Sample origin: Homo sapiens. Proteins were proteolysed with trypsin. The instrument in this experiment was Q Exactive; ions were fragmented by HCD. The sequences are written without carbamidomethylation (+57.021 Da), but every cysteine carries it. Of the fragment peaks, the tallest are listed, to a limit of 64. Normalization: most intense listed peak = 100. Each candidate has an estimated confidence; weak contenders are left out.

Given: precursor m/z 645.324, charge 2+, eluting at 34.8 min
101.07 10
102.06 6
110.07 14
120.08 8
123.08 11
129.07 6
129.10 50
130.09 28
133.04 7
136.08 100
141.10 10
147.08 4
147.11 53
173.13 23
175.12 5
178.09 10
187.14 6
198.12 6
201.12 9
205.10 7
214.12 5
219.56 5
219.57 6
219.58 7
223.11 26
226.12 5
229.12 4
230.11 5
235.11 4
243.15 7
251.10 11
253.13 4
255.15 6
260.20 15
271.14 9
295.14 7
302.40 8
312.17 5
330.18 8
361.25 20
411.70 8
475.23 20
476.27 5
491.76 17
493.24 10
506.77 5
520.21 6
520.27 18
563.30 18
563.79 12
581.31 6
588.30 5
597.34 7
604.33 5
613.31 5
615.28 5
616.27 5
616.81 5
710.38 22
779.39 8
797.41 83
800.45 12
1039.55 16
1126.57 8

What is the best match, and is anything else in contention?
YSK(gg)SFSDTLK [0.99]

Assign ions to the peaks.
| m/z | ion |
|---|---|
| 120.08 | immonium F |
| 129.10 | y1-H2O |
| 130.09 | y1-NH3 |
| 136.08 | immonium Y |
| 147.11 | y1 |
| 223.11 | a2 |
| 235.11 | internal SF |
| 251.10 | b2 |
| 260.20 | y2 |
| 312.17 | internal SK(gg)-H2O |
| 330.18 | internal SK(gg) |
| 361.25 | y3 |
| 475.23 | b3-H2O |
| 476.27 | y4 |
| 493.24 | b3 |
| 520.27 | y8++ |
| 563.30 | y5 |
| 563.79 | y9++ |
| 710.38 | y6 |
| 779.39 | y7-H2O |
| 797.41 | y7 |
| 1039.55 | y8 |
| 1126.57 | y9 |

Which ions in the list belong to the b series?
b2 and b3.

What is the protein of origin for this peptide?
Programmed cell death protein 10 (PDCD10, Q9BUL8), residues 170 to 179.

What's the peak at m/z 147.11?
That's y1 at m/z 147.11, in other words the last residue (K), charge 1+.